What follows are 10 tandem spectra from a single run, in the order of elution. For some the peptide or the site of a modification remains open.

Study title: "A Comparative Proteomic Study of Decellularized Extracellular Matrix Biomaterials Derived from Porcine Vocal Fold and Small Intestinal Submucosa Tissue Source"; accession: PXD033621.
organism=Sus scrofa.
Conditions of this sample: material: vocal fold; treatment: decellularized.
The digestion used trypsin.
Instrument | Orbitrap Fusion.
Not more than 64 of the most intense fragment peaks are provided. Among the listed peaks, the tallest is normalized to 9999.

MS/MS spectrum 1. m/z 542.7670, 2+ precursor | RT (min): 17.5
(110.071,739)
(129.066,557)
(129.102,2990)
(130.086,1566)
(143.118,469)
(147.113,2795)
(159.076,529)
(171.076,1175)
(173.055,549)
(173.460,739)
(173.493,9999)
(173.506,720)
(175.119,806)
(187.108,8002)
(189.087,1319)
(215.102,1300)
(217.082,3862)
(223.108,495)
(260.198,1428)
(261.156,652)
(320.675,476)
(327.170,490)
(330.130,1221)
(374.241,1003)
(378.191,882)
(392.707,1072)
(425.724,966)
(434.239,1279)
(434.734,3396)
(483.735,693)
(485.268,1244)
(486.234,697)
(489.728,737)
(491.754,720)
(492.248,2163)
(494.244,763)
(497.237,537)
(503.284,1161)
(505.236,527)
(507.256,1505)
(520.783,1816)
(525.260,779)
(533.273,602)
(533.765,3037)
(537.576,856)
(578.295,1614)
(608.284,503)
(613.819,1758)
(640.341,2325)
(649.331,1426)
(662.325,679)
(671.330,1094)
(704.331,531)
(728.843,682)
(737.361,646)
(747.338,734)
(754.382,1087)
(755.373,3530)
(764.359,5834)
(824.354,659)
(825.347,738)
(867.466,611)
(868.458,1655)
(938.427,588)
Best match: TDLN[Deamidated]HENLK
Confidence: 0.99
Modified residues: deamidation on N4
Chemical formula: C45H73N13O18
Calculated mass: 1083.5197 Da
Ions assigned:
217.082: b2
755.373: y6
434.734: y7 2+
533.765: p-H2O 2+
129.102: y1-H2O
147.113: y1
640.341: y5
492.248: y8 2+
868.458: y7
130.086: y1-NH3
260.198: y2
189.087: a2
485.268: y4-H2O
503.284: y4
374.241: y3
425.724: y7-H2O 2+
378.191: y6 2+
110.071: immonium H
825.347: b7
483.735: y8-NH3 2+
737.361: y6-H2O
938.427: b8
320.675: y5 2+

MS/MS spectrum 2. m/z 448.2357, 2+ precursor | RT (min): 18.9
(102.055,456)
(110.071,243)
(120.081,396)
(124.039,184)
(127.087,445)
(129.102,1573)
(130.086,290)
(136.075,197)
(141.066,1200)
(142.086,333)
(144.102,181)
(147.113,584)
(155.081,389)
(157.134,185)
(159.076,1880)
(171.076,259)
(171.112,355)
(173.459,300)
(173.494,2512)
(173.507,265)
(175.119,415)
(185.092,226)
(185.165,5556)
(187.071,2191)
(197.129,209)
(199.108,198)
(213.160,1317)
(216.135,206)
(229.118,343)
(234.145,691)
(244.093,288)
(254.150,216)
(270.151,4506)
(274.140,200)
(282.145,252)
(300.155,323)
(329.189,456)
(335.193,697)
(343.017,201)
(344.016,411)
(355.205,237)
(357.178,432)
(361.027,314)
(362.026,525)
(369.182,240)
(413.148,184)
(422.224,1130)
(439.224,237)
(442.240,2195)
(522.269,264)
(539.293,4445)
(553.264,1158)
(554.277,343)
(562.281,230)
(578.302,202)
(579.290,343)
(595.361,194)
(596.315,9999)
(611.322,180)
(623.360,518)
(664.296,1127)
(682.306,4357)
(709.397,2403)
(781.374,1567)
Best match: GEIGPP[Oxidation]GPR
Confidence: 0.75
Ions assigned:
596.315: y6
270.151: y5 2+
539.293: y5
709.397: y7
442.240: y4
187.071: b2
159.076: a2
102.055: immonium E
329.189: y3
127.087: GP-CO internal
357.178: b4
175.119: y1
155.081: GP internal
171.112: IG internal
579.290: y6-NH3
300.155: b3
522.269: y5-NH3
171.076: P[Oxidation]G internal
282.145: b3-H2O
355.205: y7 2+

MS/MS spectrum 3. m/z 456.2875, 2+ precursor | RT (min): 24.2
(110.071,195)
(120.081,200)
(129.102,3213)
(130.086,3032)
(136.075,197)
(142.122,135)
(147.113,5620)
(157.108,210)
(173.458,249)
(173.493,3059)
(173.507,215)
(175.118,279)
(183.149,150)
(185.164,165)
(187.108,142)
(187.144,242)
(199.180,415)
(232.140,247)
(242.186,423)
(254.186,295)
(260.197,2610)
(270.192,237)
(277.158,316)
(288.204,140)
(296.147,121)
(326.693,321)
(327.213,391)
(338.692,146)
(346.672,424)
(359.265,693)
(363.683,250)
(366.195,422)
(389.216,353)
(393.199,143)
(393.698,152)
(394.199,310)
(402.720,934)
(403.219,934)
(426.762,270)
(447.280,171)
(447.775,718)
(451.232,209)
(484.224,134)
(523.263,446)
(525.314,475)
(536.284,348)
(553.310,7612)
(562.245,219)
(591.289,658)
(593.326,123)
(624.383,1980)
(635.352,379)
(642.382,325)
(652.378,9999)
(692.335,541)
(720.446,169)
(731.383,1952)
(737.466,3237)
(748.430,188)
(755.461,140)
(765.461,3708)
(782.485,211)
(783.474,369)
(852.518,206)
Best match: RLGPEVIK
Confidence: 0.99
Modified residues: none
Chemical formula: C41H74N12O11
Calculated mass: 910.5600 Da
Cleavage: one end was not made by the enzyme
Ions assigned:
652.378: b6
553.310: b5
147.113: y1
765.461: b7
737.466: a7
129.102: y1-H2O
130.086: y1-NH3
260.197: y2
624.383: a6
447.775: p-NH3 2+
359.265: y3
525.314: a5
242.186: y2-H2O
327.213: b3
635.352: b6-NH3
536.284: b5-NH3
642.382: y6
326.693: b6 2+
277.158: b5 2+
270.192: b2
748.430: b7-NH3
447.280: p-H2O 2+
755.461: y7

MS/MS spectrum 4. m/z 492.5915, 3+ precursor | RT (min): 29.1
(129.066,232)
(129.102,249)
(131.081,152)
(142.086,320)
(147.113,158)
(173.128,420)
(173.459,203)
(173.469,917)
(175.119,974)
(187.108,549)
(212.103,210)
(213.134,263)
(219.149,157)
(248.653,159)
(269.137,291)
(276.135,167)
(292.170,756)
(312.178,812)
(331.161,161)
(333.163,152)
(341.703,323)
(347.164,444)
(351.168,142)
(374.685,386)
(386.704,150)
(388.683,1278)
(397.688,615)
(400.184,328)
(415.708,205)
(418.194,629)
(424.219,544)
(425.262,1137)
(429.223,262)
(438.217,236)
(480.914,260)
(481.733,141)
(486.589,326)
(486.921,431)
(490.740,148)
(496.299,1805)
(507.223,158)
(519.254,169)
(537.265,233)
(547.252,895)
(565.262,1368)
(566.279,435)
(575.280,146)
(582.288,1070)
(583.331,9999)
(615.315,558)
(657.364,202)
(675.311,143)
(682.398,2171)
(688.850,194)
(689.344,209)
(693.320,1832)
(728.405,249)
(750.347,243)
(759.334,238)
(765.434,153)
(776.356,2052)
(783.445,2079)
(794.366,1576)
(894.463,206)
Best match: K[Carboxymethyl]GSSFQTVSALHR
Confidence: 0.75
Ions assigned:
583.331: y5
682.398: y6
783.445: y7
776.356: b7-H2O
693.320: b6
496.299: y4
794.366: b7
565.262: b5
388.683: b7-H2O 2+
425.262: y3
175.119: y1
547.252: b5-H2O
312.178: y2
292.170: y5 2+
418.194: b4
397.688: b7 2+
187.108: VS internal
347.164: b6 2+
486.921: p-NH3 3+
400.184: b4-H2O
486.589: p-H2O 3+
341.703: y6 2+
213.134: y3 2+
438.217: b8-H2O 2+
537.265: a5
276.135: FQ internal
331.161: b3
248.653: y4 2+
765.434: y7-H2O
490.740: b9 2+
675.311: b6-H2O
481.733: b9-H2O 2+

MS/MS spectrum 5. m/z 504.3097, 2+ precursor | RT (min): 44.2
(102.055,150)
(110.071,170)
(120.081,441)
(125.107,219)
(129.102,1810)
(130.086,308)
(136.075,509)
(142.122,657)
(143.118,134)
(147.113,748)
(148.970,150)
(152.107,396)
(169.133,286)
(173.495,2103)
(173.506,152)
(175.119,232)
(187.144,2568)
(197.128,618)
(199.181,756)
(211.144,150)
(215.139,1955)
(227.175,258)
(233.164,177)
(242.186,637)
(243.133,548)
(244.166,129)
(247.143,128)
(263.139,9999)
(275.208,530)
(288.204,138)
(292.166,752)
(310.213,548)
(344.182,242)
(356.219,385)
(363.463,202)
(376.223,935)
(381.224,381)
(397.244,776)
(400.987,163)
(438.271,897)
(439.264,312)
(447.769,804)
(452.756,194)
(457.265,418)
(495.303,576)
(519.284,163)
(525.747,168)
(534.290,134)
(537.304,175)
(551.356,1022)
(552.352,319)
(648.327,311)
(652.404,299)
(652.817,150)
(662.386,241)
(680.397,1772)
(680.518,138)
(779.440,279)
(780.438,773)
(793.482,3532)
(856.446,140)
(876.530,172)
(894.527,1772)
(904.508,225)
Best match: LTLEIYKK
Confidence: 0.99
Modified residues: none
Chemical formula: C48H82N10O13
Calculated mass: 1006.6063 Da
Cleavage: one end was not made by the enzyme
Ions assigned:
793.482: y6
187.144: a2
215.139: b2
129.102: y1-H2O
680.397: y5
894.527: y7
551.356: y4
438.271: y3
447.769: y7 2+
397.244: y6 2+
292.166: YK internal
147.113: y1
197.128: b2-H2O
495.303: p-H2O 2+
310.213: b3-H2O
243.133: LE internal
275.208: y2
136.075: immonium Y
457.265: b4
356.219: LEI internal
130.086: y1-NH3
344.182: TLE internal
662.386: y5-H2O
519.284: LEIY internal
102.055: immonium E
534.290: EIYK internal

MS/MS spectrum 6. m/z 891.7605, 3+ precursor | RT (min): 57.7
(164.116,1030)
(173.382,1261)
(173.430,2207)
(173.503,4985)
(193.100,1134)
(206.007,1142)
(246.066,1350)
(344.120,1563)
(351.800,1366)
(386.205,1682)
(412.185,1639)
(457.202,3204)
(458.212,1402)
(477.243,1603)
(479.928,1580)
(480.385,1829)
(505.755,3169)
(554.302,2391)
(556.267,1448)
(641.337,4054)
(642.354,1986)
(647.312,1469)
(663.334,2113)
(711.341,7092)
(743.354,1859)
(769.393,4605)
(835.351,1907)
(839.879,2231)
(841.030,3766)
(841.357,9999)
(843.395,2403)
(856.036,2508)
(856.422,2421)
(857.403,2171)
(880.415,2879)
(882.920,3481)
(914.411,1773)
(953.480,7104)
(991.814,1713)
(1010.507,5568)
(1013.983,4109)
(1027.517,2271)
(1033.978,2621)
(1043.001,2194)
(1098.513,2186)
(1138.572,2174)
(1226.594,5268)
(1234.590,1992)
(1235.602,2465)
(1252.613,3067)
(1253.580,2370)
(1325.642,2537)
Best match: GFSGLQGPP[Oxidation]GPPGSPGEQGPSGASGPAGPR
Confidence: 0.20
Other possibilities: GFSGLQGPPGPP[Oxidation]GSPGEQGPSGASGPAGPR 0.15
Too few site-determining ions to place the modification firmly.
Ions assigned (top candidate):
953.480: y11
711.341: y16 2+
1010.507: y12
1226.594: y28-NH3 2+
769.393: y9
1013.983: y23 2+
641.337: y7
457.202: PSGASG internal
505.755: y12 2+
1252.613: b14
880.415: y20 2+
1033.978: y24-NH3 2+
1235.602: b14-H2O isotope
856.422: y10
554.302: y6
1138.572: y13
857.403: b9
1234.590: b14-H2O
386.205: SGLQ internal
412.185: PGEQ internal
477.243: y11 2+
647.312: b7

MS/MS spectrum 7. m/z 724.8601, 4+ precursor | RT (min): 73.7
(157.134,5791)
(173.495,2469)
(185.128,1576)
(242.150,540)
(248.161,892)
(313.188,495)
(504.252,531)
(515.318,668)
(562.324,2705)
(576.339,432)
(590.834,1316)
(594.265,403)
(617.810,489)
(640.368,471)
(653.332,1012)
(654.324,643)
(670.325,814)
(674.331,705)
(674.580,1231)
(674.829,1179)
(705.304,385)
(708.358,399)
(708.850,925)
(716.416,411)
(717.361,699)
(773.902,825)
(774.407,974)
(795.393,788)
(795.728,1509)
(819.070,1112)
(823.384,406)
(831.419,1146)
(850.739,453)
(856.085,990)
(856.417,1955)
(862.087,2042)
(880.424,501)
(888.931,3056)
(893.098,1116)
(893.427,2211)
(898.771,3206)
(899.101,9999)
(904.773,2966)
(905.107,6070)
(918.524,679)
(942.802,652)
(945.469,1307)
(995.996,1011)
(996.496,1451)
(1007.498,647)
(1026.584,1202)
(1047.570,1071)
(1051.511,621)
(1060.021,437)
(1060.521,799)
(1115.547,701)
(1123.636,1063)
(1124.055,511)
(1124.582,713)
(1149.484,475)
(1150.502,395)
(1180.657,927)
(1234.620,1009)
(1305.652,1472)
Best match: unassigned

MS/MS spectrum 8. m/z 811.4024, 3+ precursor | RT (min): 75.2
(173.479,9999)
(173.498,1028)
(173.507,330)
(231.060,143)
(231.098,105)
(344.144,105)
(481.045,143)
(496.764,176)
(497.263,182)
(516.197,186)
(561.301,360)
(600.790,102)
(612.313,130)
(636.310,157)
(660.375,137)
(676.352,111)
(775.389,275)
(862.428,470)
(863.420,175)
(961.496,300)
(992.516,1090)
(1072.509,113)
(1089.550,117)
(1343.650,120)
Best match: FTFHLEPEAQAAQVSDVPTTSR with an M+1 precursor
Confidence: 0.90
Modified residues: none
Chemical formula: C107H163N29O36
Calculated mass: 2430.1816 Da
Ions assigned:
862.428: y8
561.301: y5
961.496: y9
775.389: b6
636.310: b11 2+
660.375: y6
1089.550: y10
1072.509: b9
600.790: b10 2+

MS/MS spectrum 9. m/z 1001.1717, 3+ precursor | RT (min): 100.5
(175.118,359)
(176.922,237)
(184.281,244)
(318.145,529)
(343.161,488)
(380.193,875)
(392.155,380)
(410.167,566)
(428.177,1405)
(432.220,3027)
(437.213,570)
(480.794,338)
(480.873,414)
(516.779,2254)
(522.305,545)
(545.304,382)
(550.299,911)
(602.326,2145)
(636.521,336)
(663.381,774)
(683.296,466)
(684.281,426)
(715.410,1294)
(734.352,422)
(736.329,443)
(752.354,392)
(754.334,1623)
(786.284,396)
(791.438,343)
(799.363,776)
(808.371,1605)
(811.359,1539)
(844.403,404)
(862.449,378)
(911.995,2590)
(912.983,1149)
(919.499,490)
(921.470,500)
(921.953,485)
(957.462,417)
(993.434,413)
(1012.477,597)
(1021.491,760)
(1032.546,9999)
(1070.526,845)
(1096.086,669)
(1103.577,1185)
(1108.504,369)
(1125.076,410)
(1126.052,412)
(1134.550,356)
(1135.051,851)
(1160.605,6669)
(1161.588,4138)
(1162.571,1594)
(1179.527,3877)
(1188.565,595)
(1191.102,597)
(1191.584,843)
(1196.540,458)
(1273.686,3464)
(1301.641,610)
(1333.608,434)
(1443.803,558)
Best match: GPSGEPGTAGPP[Oxidation]GTPGPQGILGAP[Oxidation]GFLGLP[Oxidation]GSR
Confidence: 0.70
Ions assigned:
1032.546: y10
1160.605: y12
1179.527: b14
1273.686: y13
432.220: y4
911.995: y19 2+
516.779: y10 2+
602.326: y6
754.334: b9
811.359: b10
428.177: b5
715.410: y7
1103.577: y11
550.299: PGPQGI internal
380.193: PGPQ internal
1096.086: y23 2+
437.213: PGPQG internal
410.167: b5-H2O
1443.803: y15
318.145: P[Oxidation]GF internal
919.499: y9
683.296: b8
736.329: b9-H2O
1333.608: b16
545.304: y5
175.118: y1

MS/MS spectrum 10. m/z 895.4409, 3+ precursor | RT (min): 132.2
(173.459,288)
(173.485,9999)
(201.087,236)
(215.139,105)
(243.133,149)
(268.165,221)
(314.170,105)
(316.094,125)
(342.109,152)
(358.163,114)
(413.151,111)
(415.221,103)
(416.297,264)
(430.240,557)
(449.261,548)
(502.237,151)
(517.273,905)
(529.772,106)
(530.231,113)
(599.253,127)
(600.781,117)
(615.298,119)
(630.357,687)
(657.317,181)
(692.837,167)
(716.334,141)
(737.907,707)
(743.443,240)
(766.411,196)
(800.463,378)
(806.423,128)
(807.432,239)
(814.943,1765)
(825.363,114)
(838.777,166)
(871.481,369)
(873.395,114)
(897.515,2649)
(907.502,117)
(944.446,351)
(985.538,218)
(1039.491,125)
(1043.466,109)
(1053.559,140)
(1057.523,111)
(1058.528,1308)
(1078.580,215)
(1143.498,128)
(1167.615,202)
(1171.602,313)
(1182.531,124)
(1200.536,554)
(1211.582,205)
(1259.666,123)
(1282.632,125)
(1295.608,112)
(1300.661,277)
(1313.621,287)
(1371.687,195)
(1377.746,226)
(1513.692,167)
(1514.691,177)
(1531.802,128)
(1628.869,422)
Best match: ELDLGSN[Deamidated]GLGDAGIAELC[Carboxymethyl]PGLLSPASR
Confidence: 0.90
Modified residues: deamidation on N7 and carboxymethylation on C18
Chemical formula: C113H186N30O43S
Calculated mass: 2683.3011 Da
Ions assigned:
897.515: y9
1058.528: y10
517.273: y5
630.357: y6
430.240: y4
1200.536: b13
449.261: y9 2+
800.463: y8
1171.602: y11
1313.621: b14
1300.661: y12
743.443: y7
268.165: PGL internal
1371.687: y13
1514.691: b16 isotope
1513.692: b16
243.133: b2
1282.632: y12-H2O
316.094: C[Carboxymethyl]PG internal
1182.531: b13-H2O
615.298: b6
358.163: b3
1295.608: b14-H2O
529.772: y10 2+
215.139: a2
314.170: IAE internal